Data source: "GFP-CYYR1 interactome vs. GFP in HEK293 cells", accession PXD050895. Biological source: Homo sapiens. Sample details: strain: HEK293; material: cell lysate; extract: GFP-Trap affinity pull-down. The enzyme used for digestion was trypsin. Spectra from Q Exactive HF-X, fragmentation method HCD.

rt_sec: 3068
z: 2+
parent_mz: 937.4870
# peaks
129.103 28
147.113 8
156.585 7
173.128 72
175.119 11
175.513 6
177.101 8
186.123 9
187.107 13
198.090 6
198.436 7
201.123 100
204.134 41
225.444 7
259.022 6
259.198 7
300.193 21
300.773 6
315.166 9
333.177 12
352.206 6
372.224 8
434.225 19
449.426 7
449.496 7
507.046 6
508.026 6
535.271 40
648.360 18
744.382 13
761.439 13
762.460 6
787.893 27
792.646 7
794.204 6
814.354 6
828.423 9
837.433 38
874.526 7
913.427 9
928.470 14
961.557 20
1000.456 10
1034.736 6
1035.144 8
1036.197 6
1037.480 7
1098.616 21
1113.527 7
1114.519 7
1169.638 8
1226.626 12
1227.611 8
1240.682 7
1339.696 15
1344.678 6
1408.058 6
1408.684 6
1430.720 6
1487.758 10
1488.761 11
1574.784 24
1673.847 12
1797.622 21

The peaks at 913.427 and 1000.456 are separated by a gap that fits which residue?
The two peaks differ by 87.029; this matches serine (S), residue mass 87.032.

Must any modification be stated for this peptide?
No, none.

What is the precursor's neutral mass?
Neutral mass = 2 × (m/z − 1.00728) = 1872.959 Da.

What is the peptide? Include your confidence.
{"TVVSGSCAAHSLLITTEGK": "99%"}

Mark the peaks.
129.103 (y1-H2O) | 147.113 (y1) | 173.128 (a2) | 186.123 (y2-H2O) | 187.107 (y2-NH3) | 201.123 (b2) | 204.134 (y2) | 300.193 (b3) | 315.166 (y3-H2O) | 333.177 (y3) | 434.225 (y4) | 535.271 (y5) | 648.360 (y6) | 744.382 (y15^2) | 761.439 (y7) | 787.893 (y16^2) | 828.423 (y17-H2O^2) | 837.433 (y17^2) | 874.526 (y8) | 913.427 (b10) | 928.470 (precursor-H2O^2) | 961.557 (y9) | 1000.456 (b11) | 1098.616 (y10) | 1113.527 (b12) | 1169.638 (y11) | 1226.626 (b13) | 1240.682 (y12) | 1339.696 (b14) | 1430.720 (y14) | 1487.758 (y15) | 1488.761 (y15 M+1) | 1574.784 (y16) | 1673.847 (y17)

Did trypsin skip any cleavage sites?
It has none.